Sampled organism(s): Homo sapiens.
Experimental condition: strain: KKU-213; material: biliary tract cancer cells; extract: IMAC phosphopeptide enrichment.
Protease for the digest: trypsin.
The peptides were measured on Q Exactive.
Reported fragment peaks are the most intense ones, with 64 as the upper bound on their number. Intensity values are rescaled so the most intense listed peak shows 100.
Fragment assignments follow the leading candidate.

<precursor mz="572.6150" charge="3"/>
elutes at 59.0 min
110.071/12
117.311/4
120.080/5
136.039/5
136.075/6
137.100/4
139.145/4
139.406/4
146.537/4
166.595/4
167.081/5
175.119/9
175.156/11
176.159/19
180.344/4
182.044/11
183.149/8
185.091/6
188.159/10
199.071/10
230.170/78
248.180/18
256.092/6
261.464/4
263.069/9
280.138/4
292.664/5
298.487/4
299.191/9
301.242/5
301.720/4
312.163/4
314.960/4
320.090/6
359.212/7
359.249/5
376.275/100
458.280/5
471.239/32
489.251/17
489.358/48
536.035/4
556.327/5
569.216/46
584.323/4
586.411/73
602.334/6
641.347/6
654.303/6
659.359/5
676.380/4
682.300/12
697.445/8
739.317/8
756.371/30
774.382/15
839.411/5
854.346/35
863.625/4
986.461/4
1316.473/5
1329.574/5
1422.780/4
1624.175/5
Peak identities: 376.275 is y1 +K[TMT6plex], 489.358 is y2 +L, 586.411 is y3 +P, 569.216 is b3 +[TMT6plex]-S[Phospho]GD, 682.300 is b4 +L, 739.317 is b5 +G, 854.346 is b6 +D, 359.249 is y1-NH3, 697.445 is y4-H2O, 471.239 is b3-H3PO4, 584.323 is b4-H3PO4, 641.347 is b5-H3PO4, 756.371 is b6-H3PO4, 654.303 is a4, 263.069 is internal-DM[Oxidation], 320.090 is internal-GDM[Oxidation], 230.170 is cleaved tag
Candidates:
1) [TMT6plex]-S[Phospho]GDLGDM[Oxidation]EPLK[TMT6plex]: almost certain
Modified residues: a TMT 6/10/11-plex tag on the N-terminus, phosphorylation on S1, oxidation on M7 and a TMT 6/10/11-plex tag on K11
Error: -1.3 ppm
Matched intensity: 62%
Bond coverage: 7 of 10
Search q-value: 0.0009
Protein's organism: Homo sapiens
Observed mass: 1714.823 Da
Residues the ladder does not order: S1-D3, M7-E8